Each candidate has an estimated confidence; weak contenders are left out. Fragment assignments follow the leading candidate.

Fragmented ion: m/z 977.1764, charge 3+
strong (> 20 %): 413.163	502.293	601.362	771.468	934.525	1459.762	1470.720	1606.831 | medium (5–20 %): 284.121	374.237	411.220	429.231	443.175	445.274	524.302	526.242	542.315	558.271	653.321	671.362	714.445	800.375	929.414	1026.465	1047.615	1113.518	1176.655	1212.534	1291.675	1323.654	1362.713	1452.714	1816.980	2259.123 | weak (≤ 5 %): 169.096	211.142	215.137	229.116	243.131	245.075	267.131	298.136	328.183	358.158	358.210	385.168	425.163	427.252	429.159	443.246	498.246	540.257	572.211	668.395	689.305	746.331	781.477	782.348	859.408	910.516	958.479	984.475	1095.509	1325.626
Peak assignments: 169.096 is int(PA) | 211.142 is int(PL) | 215.137 is int(TI) | 229.116 is b2 | 243.131 is int(IE) | 245.075 is int(DE) | 284.121 is int(PAD) | 328.183 is b3 | 358.158 is int(DEL) | 358.210 is int(PLF) | 374.237 is y3 | 411.220 is b4-18 | 413.163 is int(PADE) | 429.231 is b4 | 443.175 is int(EPSE) | 443.246 is int(VTIE) | 445.274 is y4 | 502.293 is y5 | 524.302 is b5-18 | 542.315 is b5 | 601.362 is y6 | 671.362 is b6 | 689.305 is int(PADELY) | 714.445 is y7 | 771.468 is y8 | 934.525 is y9 | 984.475 is b9 | 1047.615 is y10 | 1095.509 is b10-18 | 1113.518 is b10 | 1176.655 is y11 | 1291.675 is y12 | 1323.654 is b12 | 1362.713 is y13 | 1452.714 is b13-18 | 1459.762 is y14 | 1470.720 is b13 | 1606.831 is y15 | 1816.980 is y17 | 2259.123 is y21
Top candidate: LDVTIEPSEEPLFPADELYGIVGANLK
Probability correct: 0.99
Other candidates: none in contention
Formula: C134H209N29O44
Monoisotopic mass: 2928.5008 Da
Precursor mass error: +2.2 ppm
Intensity explained: 82%
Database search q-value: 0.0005
Precursor neutral mass: 2928.507 Da
Residues the ladder does not order: L1-D2, P7-E9, P11-L12, N25-K27

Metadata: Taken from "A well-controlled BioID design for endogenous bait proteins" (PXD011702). The sample was prepared from Homo sapiens. The study develops a BioID proximity-labelling design for endogenous p53 in which a T2A-BirA* module is knocked into the TP53 locus and a base editor converts T2A cleavage into a p53-BirA* fusion, giving isogenic control and bait populations. Endogenous-design samples are compared with forced overexpression of p53-BirA* and parental controls by label-free quantification after doxorubicin treatment, in biological triplicate. HCT116 cells, doxorubicin 1 µM and biotin 50 µM for 24 h, RIPA lysis, streptavidin bead enrichment of biotinylated proteins, on-bead trypsin digestion, label-free LC-MS/MS on Q Exactive (HCD). Conditions of this sample: strain: HCT116; material: cells; treatment: doxorubicin and biotin; dose: doxorubicin 1 µM; biotin 50 µM; time: 24 h; medium: McCoy's 5A with dialyzed FBS; extract: streptavidin enrichment of biotinylated proteins. The protease here was trypsin. MS instrument: Q Exactive. Fragment m/z values are singly charged equivalents where a charge could be assigned, and as recorded otherwise.